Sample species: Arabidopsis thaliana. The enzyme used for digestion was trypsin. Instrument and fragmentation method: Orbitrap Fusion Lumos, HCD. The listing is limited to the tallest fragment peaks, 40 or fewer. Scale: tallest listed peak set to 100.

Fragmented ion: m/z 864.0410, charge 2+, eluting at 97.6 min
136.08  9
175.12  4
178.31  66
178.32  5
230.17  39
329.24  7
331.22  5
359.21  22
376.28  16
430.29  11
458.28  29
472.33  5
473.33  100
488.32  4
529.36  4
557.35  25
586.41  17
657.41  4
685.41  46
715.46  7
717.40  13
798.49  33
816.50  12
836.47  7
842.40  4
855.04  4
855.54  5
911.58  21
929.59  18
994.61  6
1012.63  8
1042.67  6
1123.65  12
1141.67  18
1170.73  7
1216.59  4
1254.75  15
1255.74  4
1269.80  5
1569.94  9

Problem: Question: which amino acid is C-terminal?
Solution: Lysine (K).

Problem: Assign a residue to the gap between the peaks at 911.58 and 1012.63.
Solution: The difference is 101.05, which corresponds to threonine (T), residue mass 101.05.

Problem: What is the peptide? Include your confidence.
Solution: (+229.16)-EVVQILTEIPK(+229.16) (firm, 99%)

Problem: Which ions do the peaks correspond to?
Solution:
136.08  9 ?
175.12  4 ?
178.31  66 ?
178.32  5 ?
230.17  39 intact tag
329.24  7 ?
331.22  5 a1
359.21  22 b1
376.28  16 y1
430.29  11 a2
458.28  29 b2
472.33  5 ?
473.33  100 y2
488.32  4 ?
529.36  4 a3
557.35  25 b3
586.41  17 y3
657.41  4 a4
685.41  46 b4
715.46  7 y4
717.40  13 ?
798.49  33 b5
816.50  12 y5
836.47  7 ?
842.40  4 ?
855.04  4 precursor-18(2+)
855.54  5 precursor-18(2+) M+1
911.58  21 b6
929.59  18 y6
994.61  6 b7-18
1012.63  8 b7
1042.67  6 y7
1123.65  12 b8-18
1141.67  18 b8
1170.73  7 y8
1216.59  4 ?
1254.75  15 b9
1255.74  4 ?
1269.80  5 y9
1569.94  9 ?